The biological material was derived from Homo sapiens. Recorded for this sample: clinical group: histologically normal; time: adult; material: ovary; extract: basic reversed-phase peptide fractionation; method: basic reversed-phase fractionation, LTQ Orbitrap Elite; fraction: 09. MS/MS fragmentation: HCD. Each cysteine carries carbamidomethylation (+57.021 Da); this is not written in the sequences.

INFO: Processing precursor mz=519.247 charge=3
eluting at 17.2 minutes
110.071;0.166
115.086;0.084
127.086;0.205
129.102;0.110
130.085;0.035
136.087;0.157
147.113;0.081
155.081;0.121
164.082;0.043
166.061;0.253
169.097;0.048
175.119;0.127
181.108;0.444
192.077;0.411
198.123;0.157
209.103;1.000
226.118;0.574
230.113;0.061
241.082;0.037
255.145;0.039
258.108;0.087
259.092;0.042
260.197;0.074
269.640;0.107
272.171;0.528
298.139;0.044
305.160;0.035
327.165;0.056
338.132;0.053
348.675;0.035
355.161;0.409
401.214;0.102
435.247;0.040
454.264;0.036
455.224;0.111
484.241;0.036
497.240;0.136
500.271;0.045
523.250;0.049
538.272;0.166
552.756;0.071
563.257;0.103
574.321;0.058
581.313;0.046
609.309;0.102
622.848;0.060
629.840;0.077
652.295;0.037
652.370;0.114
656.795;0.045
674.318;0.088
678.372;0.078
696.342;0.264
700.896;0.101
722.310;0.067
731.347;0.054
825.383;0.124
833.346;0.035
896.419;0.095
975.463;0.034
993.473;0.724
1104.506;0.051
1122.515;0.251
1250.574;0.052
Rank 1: AHPQEPAESAHEPR
Match probability: 0.99
Calculated monoisotopic mass: 1554.7175 Da
Species: Homo sapiens
Precursor neutral mass: 1554.719 Da
Peak labels:
* 110.071 = imm H
* 169.097 = internal PA
* 175.119 = y1
* 181.108 = a2
* 198.123 = internal PQ-CO
* 209.103 = b2
* 226.118 = internal PQ
* 230.113 = internal QE-CO
* 255.145 = y2-NH3
* 258.108 = internal QE
* 269.640 = y4^2
* 272.171 = y2
* 298.139 = internal EPA
* 305.160 = y5^2
* 348.675 = y6^2
* 355.161 = internal PQE
* 401.214 = y3
* 497.240 = y9^2
* 523.250 = internal PQEPA
* 538.272 = y4
* 552.756 = y10-H2O^2
* 563.257 = b5
* 609.309 = y5
* 652.295 = internal PQEPAE
* 674.318 = y12^2
* 696.342 = y6
* 731.347 = b7
* 825.383 = y7
* 896.419 = y8
* 975.463 = y9-H2O
* 993.473 = y9
* 1104.506 = y10-H2O
* 1122.515 = y10
* 1250.574 = y11